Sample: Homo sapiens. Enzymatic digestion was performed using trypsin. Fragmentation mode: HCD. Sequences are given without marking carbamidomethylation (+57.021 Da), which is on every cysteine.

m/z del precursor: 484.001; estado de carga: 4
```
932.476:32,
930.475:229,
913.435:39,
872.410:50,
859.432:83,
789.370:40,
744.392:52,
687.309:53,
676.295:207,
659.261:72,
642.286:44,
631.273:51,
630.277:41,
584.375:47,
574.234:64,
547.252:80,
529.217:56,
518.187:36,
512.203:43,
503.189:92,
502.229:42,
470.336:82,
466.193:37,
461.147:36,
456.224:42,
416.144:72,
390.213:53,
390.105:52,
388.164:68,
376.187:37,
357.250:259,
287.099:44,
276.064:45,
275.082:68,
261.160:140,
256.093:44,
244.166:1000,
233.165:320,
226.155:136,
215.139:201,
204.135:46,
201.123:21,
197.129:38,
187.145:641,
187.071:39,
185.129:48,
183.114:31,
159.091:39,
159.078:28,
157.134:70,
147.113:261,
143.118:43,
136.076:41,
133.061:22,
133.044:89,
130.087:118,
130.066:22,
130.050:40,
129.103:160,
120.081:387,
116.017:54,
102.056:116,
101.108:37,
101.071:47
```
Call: FLDGNELTLADCNLLPK
Assignment confidence: high
Share of listed intensity explained: 81%
From protein: Chloride intracellular channel protein 1 (CLIC1, O00299)
Residues: 167-183
Protein's organism: Homo sapiens
Observed mass: 1931.975 Da
Peaks accounted for:
imm(K)	101.108
imm(E)	102.056
imm(F)	120.081
y1-H2O	129.103
y1-NH3	130.087
imm(C(cam))	133.044
y1	147.113
internal-LA-CO	157.134
internal-AD-CO	159.078
internal-LA	185.129
internal-AD	187.071
internal-LT-CO	187.145
internal-LT-H2O	197.129
internal-LT	215.139
y2-H2O	226.155
a2	233.165
y2	244.166
b2	261.160
internal-CN	275.082
internal-DC	276.064
internal-DGN	287.099
y3	357.250
b3	376.187
internal-CNL	388.164
internal-DCN	390.105
internal-DGNE	416.144
internal-ADCN	461.147
y4	470.336
internal-DCNL	503.189
b5	547.252
y5	584.375
b6	676.295
y7	859.432
b8-H2O	872.410
y8	930.475